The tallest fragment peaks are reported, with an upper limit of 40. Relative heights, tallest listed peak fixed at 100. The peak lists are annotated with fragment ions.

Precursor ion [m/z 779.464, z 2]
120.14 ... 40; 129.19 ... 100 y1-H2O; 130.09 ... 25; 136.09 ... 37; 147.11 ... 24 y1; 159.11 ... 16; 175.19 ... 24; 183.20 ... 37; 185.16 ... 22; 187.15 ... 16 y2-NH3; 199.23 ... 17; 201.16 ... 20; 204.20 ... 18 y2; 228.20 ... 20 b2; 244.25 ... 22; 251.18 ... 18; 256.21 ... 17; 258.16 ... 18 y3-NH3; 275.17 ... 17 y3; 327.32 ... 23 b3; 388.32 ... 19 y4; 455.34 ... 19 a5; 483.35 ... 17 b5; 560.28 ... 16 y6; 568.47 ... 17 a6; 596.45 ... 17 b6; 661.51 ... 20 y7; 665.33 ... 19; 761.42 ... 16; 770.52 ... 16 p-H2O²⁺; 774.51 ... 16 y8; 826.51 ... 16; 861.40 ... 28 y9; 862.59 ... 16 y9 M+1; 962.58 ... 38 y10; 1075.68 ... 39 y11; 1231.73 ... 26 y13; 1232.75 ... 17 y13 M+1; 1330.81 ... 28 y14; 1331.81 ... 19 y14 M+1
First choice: KVVGVLTSLTGDLAGK
Probability correct: 99%
Alternative assignments: none
Mods: none; Molecular formula: C69H124N18O22; Explained intensity: 64%; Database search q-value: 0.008; From protein: Arginine kinase (A0A913Y1U4); Position in protein: 565-580; Neutral mass: 1556.913 Da; Cleavage: one end was not made by the enzyme; Order taken from the database: K1-V2, G4-V5, G11-D12

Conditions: The sample comes from Exaiptasia diaphana. The protease here was trypsin. The peptide ions were fragmented by HCD; the mass spectrometer was Orbitrap Fusion Lumos. Fragments were measured at unit resolution, so match them within 0.5 m/z.